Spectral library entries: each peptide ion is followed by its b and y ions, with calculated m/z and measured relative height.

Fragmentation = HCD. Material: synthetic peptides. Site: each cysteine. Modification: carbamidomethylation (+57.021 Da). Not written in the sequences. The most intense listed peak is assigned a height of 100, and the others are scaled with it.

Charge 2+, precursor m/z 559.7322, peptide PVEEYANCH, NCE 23
156.077 16 y1
197.128 71 b2
316.107 12 y2
326.171 25 b3
430.150 10 y3
455.214 23 b4
501.187 18 y4
618.277 10 b5
664.251 26 y5
689.314 17 b6
793.293 29 y6
922.336 100 y7
1021.404 21 y8

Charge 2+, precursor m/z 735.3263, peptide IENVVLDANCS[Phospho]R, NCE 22
175.119 4 y1
243.134 17 b2
357.177 32 b3
456.245 52 b4
502.148 4 y3
555.314 36 b5
614.263 12 y10(2+)
616.191 13 y4
668.398 19 b6
678.784 6 y11(2+)
687.228 21 y5
783.425 8 b7
802.255 57 y6
915.339 100 y7
1014.407 82 y8
1113.476 11 y9
1227.519 18 y10

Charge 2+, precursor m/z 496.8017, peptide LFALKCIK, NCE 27
147.113 9 y1
260.197 2 y2
261.160 37 b2
331.207 2 y5(2+)
332.197 18 b3
366.725 39 y6(2+)
420.228 11 y3
440.260 67 y7(2+)
445.281 2 b4
548.323 20 y4
661.407 23 y5
732.444 100 y6
846.491 6 b7
879.512 17 y7

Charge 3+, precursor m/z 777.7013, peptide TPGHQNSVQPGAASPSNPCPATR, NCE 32
175.119 5 y1
351.174 9 y6(2+)
361.664 3 b7(2+)
393.188 4 b4
408.195 5 y7(2+)
411.199 7 b8(2+)
444.257 16 y4
475.228 14 b9(2+)
500.237 25 y9(2+)
521.247 4 b5
523.754 4 b10(2+)
543.753 8 y10(2+)
552.265 8 b11(2+)
579.272 5 y11(2+)
587.784 11 b12(2+)
604.287 8 y5
614.791 3 y12(2+)
623.302 4 b13(2+)
635.290 6 b6
691.828 22 y14(2+)
701.340 56 y6
722.322 11 b7
815.383 12 y7
821.390 20 b8
902.415 15 y8
949.449 62 b9
999.468 100 y9
1086.500 38 y10
1157.537 21 y11
1174.560 5 b12
1228.574 5 y12
1245.597 6 b13
1285.595 4 y13
1332.629 5 b14
1382.648 20 y14

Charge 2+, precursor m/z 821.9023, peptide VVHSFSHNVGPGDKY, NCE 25
199.144 2 b2
310.176 16 y2
336.203 30 b3
423.235 9 b4
425.203 2 y3
482.225 1 y4
570.303 4 b5
579.277 15 y5
636.299 31 y6
654.304 4 y12(2+)
657.336 5 b6
667.318 8 b13(2+)
722.834 100 y13(2+)
731.365 33 b14(2+)
735.367 6 y7
772.368 10 y14(2+)
794.394 5 b7
849.410 7 y8
908.437 8 b8
986.469 5 y9
1007.506 19 b9
1064.527 10 b10
1073.501 10 y10
1220.569 8 y11
1307.601 15 y12
1333.628 5 b13
1444.660 3 y13

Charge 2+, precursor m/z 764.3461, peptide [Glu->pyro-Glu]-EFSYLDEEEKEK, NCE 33
147.113 17 y1
259.108 11 b2
276.155 18 y2
346.140 46 b3
396.193 1 y6(2+)
404.250 37 y3
453.706 5 y7(2+)
509.203 34 b4
510.248 16 y8(2+)
533.293 22 y4
591.780 14 y9(2+)
622.287 9 b5
635.296 12 y10(2+)
662.336 20 y5
708.830 1 y11(2+)
737.314 3 b6
791.378 33 y6
866.357 2 b7
906.405 100 y7
1019.489 60 y8
1182.552 9 y9
1269.584 4 y10
1381.579 3 b11

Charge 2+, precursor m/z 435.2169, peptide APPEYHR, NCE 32
169.097 14 b2
175.119 27 y1
312.178 5 y2
351.172 18 y5(2+)
399.698 24 y6(2+)
475.241 12 y3
558.256 4 b5
604.284 11 y4
701.337 100 y5
798.389 3 y6